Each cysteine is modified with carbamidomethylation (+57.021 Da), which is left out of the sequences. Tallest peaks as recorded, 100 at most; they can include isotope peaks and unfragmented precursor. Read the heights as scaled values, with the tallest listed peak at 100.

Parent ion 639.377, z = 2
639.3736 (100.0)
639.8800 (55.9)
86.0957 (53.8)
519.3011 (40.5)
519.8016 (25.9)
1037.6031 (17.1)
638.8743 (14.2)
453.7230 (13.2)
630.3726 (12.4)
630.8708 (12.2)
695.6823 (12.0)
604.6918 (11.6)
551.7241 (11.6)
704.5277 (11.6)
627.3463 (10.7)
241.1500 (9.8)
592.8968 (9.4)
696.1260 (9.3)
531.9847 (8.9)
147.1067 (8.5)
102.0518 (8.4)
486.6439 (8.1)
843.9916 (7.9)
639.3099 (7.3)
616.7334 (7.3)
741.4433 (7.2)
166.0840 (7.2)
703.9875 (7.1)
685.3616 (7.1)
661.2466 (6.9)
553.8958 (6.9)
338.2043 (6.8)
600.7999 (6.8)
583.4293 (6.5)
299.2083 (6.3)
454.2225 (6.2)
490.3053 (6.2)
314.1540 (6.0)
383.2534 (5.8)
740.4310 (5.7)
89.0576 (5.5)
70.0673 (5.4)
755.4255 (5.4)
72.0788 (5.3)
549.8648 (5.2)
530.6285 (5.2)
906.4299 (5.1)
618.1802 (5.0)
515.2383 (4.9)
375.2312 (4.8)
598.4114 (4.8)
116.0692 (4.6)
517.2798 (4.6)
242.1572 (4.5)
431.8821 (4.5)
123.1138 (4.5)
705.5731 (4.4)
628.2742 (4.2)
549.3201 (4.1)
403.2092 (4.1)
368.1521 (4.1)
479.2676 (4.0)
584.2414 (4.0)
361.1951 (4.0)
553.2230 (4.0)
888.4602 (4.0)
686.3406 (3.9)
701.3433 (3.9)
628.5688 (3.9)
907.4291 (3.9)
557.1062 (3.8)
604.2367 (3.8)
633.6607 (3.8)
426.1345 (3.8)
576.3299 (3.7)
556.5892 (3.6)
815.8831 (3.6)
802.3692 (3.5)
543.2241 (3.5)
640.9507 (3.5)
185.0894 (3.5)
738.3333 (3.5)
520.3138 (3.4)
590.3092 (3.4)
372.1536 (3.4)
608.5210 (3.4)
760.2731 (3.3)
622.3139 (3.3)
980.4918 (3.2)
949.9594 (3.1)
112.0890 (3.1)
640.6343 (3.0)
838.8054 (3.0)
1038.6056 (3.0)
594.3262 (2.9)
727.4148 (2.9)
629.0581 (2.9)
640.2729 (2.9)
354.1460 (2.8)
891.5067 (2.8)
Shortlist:
1. [Formyl]-VLPSIIHETLK 80%
Observed mass: 1276.739 Da
Fragment ions:
* 639.3736 = precursor++
* 639.8800 = precursor++ isotope
* 86.0957 = L/I immonium
* 519.3011 = y9++
* 519.8016 = y9++ isotope
* 1037.6031 = y9
* 630.3726 = precursor-H2O++
* 630.8708 = precursor-H2O++ isotope
* 627.3463 = y5
* 241.1500 = b2
* 338.2043 = b3
* 740.4310 = y6
* 70.0673 = P immonium
* 72.0788 = V immonium
* 520.3138 = b5-H2O
* 1038.6056 = y9 isotope

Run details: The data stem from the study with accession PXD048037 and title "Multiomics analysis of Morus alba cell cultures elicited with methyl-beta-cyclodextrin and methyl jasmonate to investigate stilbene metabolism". Material from Morus alba was analysed. Experimental condition: material: suspension culture cells; extract: total protein, phenol extraction, tryptic digest; time: 72 h. For digestion, trypsin was used. Data were collected with CID fragmentation on 6550 iFunnel Q-TOF LC/MS.